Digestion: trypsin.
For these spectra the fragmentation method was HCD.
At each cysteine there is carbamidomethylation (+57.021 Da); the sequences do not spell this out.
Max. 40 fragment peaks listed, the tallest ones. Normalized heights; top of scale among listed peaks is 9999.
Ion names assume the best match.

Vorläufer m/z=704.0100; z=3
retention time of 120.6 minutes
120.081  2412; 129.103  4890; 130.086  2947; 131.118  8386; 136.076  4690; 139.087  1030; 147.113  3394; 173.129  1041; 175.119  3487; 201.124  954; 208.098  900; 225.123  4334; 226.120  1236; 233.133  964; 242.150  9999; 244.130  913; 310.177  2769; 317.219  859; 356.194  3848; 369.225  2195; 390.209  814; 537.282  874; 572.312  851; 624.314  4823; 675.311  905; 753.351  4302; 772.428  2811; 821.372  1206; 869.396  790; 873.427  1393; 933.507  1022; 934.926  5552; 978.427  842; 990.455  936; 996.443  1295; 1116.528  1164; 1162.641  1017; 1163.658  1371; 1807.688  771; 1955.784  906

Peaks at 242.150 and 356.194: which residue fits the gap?
The two peaks differ by 114.044; this matches asparagine (N), residue mass 114.043.

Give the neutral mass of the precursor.
It is 2109.008 Da, since (m/z − 1.00728) × 3 gives that value.

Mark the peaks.
242.150,b2
934.926,y15^2
624.314,y5
225.123,b2-NH3
753.351,y6
356.194,b3
175.119,y1
120.081,Imm-F
996.443,y8
821.372,y13^2
990.455,y16-NH3^2
537.282,y4
978.427,y8-H2O
390.209,y3
869.396,y14-NH3^2

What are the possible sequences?
LQNLCTRLDQDESFSQR 90%